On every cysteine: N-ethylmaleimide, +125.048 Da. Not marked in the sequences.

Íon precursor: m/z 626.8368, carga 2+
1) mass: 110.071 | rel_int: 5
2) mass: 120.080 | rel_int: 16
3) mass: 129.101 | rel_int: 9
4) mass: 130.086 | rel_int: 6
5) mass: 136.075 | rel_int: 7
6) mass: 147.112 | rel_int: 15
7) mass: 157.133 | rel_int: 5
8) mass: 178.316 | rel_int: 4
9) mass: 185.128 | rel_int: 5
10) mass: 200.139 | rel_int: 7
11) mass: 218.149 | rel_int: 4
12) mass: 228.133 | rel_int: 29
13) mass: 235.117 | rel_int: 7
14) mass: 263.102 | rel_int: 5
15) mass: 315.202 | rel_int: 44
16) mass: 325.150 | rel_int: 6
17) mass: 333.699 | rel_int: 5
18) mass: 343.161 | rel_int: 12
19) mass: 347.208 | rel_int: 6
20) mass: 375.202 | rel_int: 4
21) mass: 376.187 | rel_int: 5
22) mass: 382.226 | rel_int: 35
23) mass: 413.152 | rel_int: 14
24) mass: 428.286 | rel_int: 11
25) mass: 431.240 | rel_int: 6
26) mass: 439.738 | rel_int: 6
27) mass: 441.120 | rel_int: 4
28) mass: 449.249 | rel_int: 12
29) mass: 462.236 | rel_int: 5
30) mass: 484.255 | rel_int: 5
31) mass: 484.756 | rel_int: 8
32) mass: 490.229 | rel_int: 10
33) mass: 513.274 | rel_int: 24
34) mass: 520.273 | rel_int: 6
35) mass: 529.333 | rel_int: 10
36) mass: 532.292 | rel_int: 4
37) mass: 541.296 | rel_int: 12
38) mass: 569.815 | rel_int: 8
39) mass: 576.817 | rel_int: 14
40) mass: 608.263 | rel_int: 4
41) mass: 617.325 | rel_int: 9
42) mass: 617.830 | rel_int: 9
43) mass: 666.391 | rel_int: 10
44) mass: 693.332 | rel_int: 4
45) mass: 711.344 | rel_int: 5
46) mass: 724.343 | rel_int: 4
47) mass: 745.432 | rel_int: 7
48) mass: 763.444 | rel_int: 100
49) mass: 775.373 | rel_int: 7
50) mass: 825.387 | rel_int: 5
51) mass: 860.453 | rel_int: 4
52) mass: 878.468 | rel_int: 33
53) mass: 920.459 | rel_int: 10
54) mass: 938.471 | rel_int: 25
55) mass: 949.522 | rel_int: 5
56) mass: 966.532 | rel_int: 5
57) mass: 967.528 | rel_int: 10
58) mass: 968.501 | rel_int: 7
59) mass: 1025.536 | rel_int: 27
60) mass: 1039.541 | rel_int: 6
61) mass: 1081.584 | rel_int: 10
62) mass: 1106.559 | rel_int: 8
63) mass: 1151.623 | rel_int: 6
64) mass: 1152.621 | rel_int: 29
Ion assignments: [(147.112, "y1"), (218.149, "y2"), (315.202, "y3"), (428.286, "y4"), (529.333, "y5"), (666.391, "y6"), (333.699, "y6^2+"), (763.444, "y7"), (382.226, "y7^2+"), (878.468, "y8"), (439.738, "y8^2+"), (1025.536, "y9"), (513.274, "y9^2+"), (569.815, "y10^2+"), (228.133, "b3"), (375.202, "b4"), (490.229, "b5"), (724.343, "b7"), (825.387, "b8"), (938.471, "b9"), (1106.559, "b11"), (129.101, "y1-H2O"), (130.086, "y1-NH3"), (745.432, "y7-H2O"), (860.453, "y8-H2O"), (920.459, "b9-H2O"), (200.139, "a3"), (347.208, "a4"), (462.236, "a5"), (617.830, "precursor-H2O^2+"), (235.117, "int. PH"), (263.102, "int. FD"), (376.187, "int. LFD"), (449.249, "int. PHTL"), (110.071, "H immonium"), (120.080, "F immonium")]
Rank 1: GGLFDPHTLPAK 0.99
PTMs: none
Chemical formula: C58H89N15O16
Error: -1.7 ppm
Matched intensity: 71%
Backbone bonds with an ion: 10 of 11
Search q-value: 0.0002

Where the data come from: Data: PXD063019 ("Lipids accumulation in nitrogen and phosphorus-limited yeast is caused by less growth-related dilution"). Species listed for the study: Yarrowia lipolytica and Rhodotorula toruloides. Cryomilled cells lysed in SDS, reduced, NEM-alkylated, methanol-chloroform precipitated, UPS2 spiked, LysC/trypsin digested, medium-pH reverse-phase fractionated into 24 fractions; label-free DDA on nLC-1200 with Orbitrap Fusion Lumos, 90-min gradient. The sample: strain: IFO0880; material: cells; method: label-free data-dependent acquisition, Orbitrap Fusion Lumos. Protease for the digest: trypsin. Fragmentation = HCD.